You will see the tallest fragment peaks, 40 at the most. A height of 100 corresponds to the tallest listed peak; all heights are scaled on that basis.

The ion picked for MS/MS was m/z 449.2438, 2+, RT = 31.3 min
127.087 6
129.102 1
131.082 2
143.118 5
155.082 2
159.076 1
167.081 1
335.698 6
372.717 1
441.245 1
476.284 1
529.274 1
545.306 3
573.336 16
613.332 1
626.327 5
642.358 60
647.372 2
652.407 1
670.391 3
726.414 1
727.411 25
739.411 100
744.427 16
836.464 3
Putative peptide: ASPPARDAL
Probability: 85%
Precursor error: +1.6 ppm | Explained intensity: 63% | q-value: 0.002 | Neutral mass: 896.473 Da | Residues whose order the peaks leave open: A1-S2, A5-L9
Peaks accounted for: 131.082 is a2, 159.076 is b2, 545.306 is y5, 642.358 is y6, 739.411 is y7
Another precursor seems to contribute: AVGPPTTVR, 2+, precursor 449.26. Ions: 476.284 is y4, 573.336 is y5, 670.391 is y6, 727.411 is y7

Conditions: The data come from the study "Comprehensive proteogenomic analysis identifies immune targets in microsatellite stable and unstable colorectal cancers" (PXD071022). The sample was prepared from Homo sapiens. The sample: material: primary tumor tissue (colon); clinical group: colorectal adenocarcinoma; extract: HLA class I peptides (W6/32 immunoprecipitation). Peptides analyzed as is, no protease digest. Instrument | Orbitrap Ascend.